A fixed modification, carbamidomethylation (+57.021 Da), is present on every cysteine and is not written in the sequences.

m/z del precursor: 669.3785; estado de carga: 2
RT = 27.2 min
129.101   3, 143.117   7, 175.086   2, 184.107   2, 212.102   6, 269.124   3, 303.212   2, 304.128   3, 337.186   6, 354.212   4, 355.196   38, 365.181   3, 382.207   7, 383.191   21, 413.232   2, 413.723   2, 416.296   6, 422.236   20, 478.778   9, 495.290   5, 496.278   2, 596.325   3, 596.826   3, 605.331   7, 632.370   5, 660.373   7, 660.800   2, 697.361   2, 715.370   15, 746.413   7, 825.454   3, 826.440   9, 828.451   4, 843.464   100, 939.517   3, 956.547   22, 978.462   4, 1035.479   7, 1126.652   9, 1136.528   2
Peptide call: QT(-h2o)GILPNSELRK (90%)
Modifications: dehydration on T2 | Bond coverage: 9 of 11 | Source protein: SusC-like TonB-dependent receptor (Fjoh_0403, A5FMY7) | Location: 387-398 | Taxon: Flavobacterium johnsoniae | Observed mass: 1336.742 Da
Explained peaks:
129.101 → y1-H2O
184.107 → a2
212.102 → b2
269.124 → b3
303.212 → y2
354.212 → a4
365.181 → b4-NH3
382.207 → b4
413.232 → y7-H2O 2+
413.723 → y7-NH3 2+
416.296 → y3
422.236 → y7 2+
478.778 → y8 2+
495.290 → b5
596.325 → b11 2+
596.826 → b11 2+ 13C
632.370 → y5
660.373 → precursor-H2O 2+
697.361 → int PNSELR
746.413 → y6
825.454 → y7-H2O
826.440 → y7-NH3
843.464 → y7
939.517 → y8-NH3
956.547 → y8
1126.652 → y10

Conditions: Sample: Flavobacterium johnsoniae UW101. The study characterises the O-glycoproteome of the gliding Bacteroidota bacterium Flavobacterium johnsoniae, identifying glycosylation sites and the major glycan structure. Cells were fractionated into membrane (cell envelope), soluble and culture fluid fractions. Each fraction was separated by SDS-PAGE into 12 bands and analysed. Sample conditions: strain: UW101; extract: SDS-PAGE gel bands, trypsin digest. Proteins were cut into peptides with trypsin. The instrument was Orbitrap Fusion Lumos.